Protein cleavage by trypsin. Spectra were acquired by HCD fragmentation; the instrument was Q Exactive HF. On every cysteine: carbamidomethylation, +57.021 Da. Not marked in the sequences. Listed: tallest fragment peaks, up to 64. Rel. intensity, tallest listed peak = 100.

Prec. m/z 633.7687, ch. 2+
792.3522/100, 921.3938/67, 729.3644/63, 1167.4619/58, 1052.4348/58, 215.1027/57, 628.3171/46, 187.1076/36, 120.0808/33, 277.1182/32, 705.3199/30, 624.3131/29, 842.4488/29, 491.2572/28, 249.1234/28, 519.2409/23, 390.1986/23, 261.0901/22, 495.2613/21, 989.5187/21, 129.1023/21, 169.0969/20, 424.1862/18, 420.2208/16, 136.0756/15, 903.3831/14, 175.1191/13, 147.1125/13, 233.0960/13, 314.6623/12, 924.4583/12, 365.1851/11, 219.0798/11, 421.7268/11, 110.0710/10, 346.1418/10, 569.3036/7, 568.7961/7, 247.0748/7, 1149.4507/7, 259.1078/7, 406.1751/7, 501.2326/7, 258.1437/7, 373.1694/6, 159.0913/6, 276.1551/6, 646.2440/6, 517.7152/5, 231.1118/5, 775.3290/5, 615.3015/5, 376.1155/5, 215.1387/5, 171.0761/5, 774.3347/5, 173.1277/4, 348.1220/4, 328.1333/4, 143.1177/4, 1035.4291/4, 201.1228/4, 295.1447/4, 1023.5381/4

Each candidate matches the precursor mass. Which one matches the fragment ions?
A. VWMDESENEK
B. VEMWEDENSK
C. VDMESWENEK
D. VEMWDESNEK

Best fit: C
How many b and y ions match? 5 for A, 2 for B, 11 for C and 4 for D.

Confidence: firm, 99%
Peaks accounted for: y1-H2O (129.1023), y1 (147.1125), imm W (159.0913), a2 (187.1076), b2 (215.1027), int(DM-CO) (219.0798), int(ME-CO) (233.0960), int(DM) (247.0748), y2-H2O (258.1437), int(ME) (261.0901), y2 (276.1551), b3-H2O (328.1333), b3 (346.1418), int(MES) (348.1220), y3-NH3 (373.1694), int(DME) (376.1155), y3 (390.1986), y4-H2O (501.2326), y8-H2O++ (517.7152), y4 (519.2409), y5 (705.3199), y6-H2O (774.3347), y6-NH3 (775.3290), y6 (792.3522), y7-H2O (903.3831), y7 (921.3938), y8 (1052.4348), y9-H2O (1149.4507), y9 (1167.4619)
Likely also present: EFFLTHASSAR/2 at m/z 633.32, with y1 (175.1191), b2 (277.1182), y4 (420.2208), b3 (424.1862), y5 (491.2572), y6 (628.3171), y7 (729.3644), y8 (842.4488), y9 (989.5187)